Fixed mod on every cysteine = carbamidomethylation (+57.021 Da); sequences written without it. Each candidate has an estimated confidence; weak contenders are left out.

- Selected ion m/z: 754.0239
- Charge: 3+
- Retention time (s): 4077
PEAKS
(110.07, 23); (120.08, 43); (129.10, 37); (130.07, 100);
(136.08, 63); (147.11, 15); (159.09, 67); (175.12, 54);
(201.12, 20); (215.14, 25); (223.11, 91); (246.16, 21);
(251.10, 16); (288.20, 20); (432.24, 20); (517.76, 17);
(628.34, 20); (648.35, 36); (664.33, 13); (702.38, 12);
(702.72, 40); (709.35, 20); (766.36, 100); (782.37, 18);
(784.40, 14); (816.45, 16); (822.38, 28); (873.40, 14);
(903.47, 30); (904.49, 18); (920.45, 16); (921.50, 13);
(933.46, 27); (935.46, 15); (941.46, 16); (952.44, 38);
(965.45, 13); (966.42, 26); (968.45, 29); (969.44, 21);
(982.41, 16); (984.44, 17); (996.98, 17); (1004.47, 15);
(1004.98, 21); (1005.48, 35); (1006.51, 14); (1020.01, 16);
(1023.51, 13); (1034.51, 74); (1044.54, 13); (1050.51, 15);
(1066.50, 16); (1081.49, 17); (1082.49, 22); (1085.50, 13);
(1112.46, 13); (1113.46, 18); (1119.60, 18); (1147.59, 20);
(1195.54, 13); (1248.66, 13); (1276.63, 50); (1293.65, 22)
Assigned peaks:
| m/z | ion |
|---|---|
| 175.12 | y1 +R |
| 246.16 | y2 +A |
| 432.24 | y3 +W |
| 709.35 | y5 +NY |
| 766.36 | y6 +G |
| 984.44 | y7 +W[Dioxidation] |
| 1113.46 | y8 +E |
| 941.46 | y15 2+ |
| 1005.48 | y16 2+ +Q |
| 251.10 | b2 +SY |
| 648.35 | b5 +QLR |
| 903.47 | b8 +PGT |
| 1034.51 | b9 +M |
| 517.76 | b9 2+ |
| 1147.59 | b10 +I |
| 1276.63 | b11 +E |
| 996.98 | y16-NH3 2+ |
| 784.40 | b7-H2O |
| 223.11 | a2 |
| 1006.51 | a9 |
| 1119.60 | a10 |
| 136.08 | Imm-Y |
| 159.09 | Imm-W |
Assignment: SYQLRPGTMIEW[Dioxidation]GNYWAR
Est. probability: 0.90
Elemental formula: C102H146N28O29S; Mass error: -1.4 ppm; Cleavages seen: 12 of 17; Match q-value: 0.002; Observed mass: 2259.050 Da; Order not fixed by the main ion series: S1-Y2, L4-R5, P6-T8, N14-Y15

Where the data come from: Species in the dataset: Homo sapiens and Mus musculus. The sample: strain: C57BL/6; material: cerebellum; genotype: Sacs knockout; extract: whole tissue lysate (8 M urea); method: Orbitrap Exploris 480. Digestion protease: trypsin. Precursors were fragmented using HCD.